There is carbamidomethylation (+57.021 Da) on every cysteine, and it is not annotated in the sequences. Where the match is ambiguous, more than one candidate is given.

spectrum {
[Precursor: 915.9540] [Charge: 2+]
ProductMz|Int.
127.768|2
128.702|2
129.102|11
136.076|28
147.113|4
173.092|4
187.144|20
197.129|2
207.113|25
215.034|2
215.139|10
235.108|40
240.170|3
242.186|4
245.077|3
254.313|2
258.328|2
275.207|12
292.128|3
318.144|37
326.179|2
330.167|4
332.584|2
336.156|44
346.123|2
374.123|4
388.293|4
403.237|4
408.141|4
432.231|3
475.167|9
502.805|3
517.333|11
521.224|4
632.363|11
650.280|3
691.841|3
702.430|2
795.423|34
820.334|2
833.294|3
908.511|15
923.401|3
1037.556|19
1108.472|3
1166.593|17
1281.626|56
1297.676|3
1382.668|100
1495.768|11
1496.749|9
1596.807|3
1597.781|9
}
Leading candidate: YATLTDEEIYDELKK - 0.99
Modifications: none | Chemical formula: C82H127N17O30 | Precursor error: -0.0 ppm | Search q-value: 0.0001 | Protein match: non-specific serine/threonine protein kinase (LOC113505822, A0A7E5WUE4) | Protein's organism: Trichoplusia ni | Neutral mass: 1829.893 Da
Peak labels: y1 (147.113), y2 (275.207), y3 (388.293), y4 (517.333), y5 (632.363), y6 (795.423), y7 (908.511), y8 (1037.556), y9 (1166.593), y10 (1281.626), y11 (1382.668), y11++ (691.841), y12 (1495.768), y13 (1596.807), b2 (235.108), b3 (336.156), b8 (923.401), y1-H2O (129.102), b3-H2O (318.144), a2 (207.113), internal AT (173.092), internal TL-CO (187.144), internal TL-H2O (197.129), internal TL (215.139), internal LK (242.186), internal DE (245.077), internal LTD (330.167), internal TDE (346.123), internal DEE (374.123), internal YDE (408.141), internal TDEE (475.167), internal EIYD (521.224), Y immonium (136.076)

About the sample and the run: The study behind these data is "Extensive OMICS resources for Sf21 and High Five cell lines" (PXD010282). Species listed for the study: Spodoptera frugiperda and Trichoplusia ni. The enzyme used for digestion was trypsin. Fragment peaks have been charge-reduced to 1+ wherever their charge could be determined.